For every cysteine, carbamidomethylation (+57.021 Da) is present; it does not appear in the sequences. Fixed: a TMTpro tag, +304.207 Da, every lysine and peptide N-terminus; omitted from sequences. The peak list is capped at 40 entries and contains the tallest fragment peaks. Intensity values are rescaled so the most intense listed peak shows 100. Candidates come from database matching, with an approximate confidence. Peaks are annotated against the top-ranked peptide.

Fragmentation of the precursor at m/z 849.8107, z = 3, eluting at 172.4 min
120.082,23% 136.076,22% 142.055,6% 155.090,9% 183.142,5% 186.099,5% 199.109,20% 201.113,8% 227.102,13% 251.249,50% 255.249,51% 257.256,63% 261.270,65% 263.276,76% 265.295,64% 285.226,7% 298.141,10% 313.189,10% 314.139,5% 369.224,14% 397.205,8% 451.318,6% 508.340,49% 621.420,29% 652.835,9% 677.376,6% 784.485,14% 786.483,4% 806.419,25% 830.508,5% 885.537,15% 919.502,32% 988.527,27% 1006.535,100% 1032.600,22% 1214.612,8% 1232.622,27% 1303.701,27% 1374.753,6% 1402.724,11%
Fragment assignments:
451.318 → y1
508.340 → y2
621.420 → y3
784.485 → y4
885.537 → y5
1032.600 → y6
677.376 → b4
806.419 → b5
919.502 → b6
1006.535 → b7
1232.622 → b9
1402.724 → b11
988.527 → b7-H2O
1214.612 → b9-H2O
199.109 → PE-CO internal
227.102 → PE internal
298.141 → PEA internal
397.205 → PEAV internal
120.082 → imm. F
136.076 → imm. Y
Best match: LDSGELSPEAVLFTYLGK (prob. 0.99)
Calculated monoisotopic mass: 2546.4129 Da
Share of listed intensity explained: 49%
Cleavages seen: 12 of 17
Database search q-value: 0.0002
Protein match: Fatty-acid amide hydrolase 1 (Faah, G3GYM8)
Organism: Cricetulus griseus
Order taken from the database: L1-G4, P8-E9, A10-V11

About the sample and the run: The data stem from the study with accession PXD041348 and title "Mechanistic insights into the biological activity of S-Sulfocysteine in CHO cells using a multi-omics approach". The sample was taken from Cricetulus griseus. Conditions of this sample: run type: fraction series; strain: CHO-K1 GS; material: cells; extract: tryptic peptides, high pH reversed-phase fraction; fraction: fraction 3. The digesting enzyme was trypsin. The instrument was timsTOF Pro.